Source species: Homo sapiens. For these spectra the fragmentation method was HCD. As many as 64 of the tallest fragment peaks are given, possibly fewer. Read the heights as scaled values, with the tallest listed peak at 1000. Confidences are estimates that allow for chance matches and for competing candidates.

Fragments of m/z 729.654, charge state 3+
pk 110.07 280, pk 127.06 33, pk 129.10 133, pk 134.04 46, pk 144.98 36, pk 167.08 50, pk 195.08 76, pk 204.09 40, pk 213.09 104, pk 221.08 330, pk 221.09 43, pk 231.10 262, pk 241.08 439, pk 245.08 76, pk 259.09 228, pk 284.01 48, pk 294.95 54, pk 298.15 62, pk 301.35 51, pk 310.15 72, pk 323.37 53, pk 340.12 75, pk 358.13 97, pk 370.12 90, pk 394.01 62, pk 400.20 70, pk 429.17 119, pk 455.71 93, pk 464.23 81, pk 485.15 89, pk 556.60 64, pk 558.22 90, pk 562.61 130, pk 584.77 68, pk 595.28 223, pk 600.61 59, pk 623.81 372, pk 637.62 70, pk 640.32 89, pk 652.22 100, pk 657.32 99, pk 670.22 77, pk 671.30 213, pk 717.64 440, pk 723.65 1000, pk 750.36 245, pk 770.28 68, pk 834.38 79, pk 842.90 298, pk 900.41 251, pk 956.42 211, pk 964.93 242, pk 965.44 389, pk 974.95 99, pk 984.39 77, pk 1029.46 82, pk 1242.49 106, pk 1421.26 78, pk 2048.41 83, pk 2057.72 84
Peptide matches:
#1 EEEDGQWKEEQKLEAHSD (confidence 0.99)
Mods: none
Chemical formula: C91H135N25O38
Bonds covered: 14 of 17
Order not shown by the fragments: G5-Q6, K8-E10
Ions assigned:
Imm-H 110.07
y1 134.04
y2 221.08
a2 231.10
b2-H2O 241.08
int(ED) 245.08
b2 259.09
y3-H2O 340.12
y3 358.13
b3-H2O 370.12
y7^2 400.20
y4 429.17
y8-NH3^2 455.71
y8^2 464.23
b4-H2O 485.15
y5 558.22
y15^3 600.61
y11^2 657.32
b6-H2O 670.22
y6 671.30
prec-H2O^3 723.65
y12^2 750.36
y14-NH3^2 834.38
y14^2 842.90
y15^2 900.41
y16-NH3^2 956.42
y16^2 964.93
y16^2 iso1 965.44
b8-H2O 984.39
y17^2 1029.46
b10-H2O 1242.49